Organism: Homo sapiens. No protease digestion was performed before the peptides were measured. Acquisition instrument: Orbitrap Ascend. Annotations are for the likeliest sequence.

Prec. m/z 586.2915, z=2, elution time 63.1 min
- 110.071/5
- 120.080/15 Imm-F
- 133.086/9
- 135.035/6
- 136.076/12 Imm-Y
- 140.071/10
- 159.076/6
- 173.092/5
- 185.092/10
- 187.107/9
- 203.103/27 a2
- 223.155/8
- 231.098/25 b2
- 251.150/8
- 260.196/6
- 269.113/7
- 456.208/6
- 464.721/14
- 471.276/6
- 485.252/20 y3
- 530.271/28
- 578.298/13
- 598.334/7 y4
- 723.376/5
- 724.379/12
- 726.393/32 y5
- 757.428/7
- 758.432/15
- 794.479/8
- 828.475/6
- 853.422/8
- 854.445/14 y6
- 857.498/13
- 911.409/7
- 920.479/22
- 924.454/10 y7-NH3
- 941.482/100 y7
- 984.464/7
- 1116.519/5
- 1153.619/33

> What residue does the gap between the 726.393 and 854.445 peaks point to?
The residue matching the gap of 128.052 is glutamine (Q), residue mass 128.059.

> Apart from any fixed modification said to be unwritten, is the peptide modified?
No, there is none to report.

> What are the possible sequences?
TESQQIRYF
Match confidence: confident, 99%
Other possibilities: none close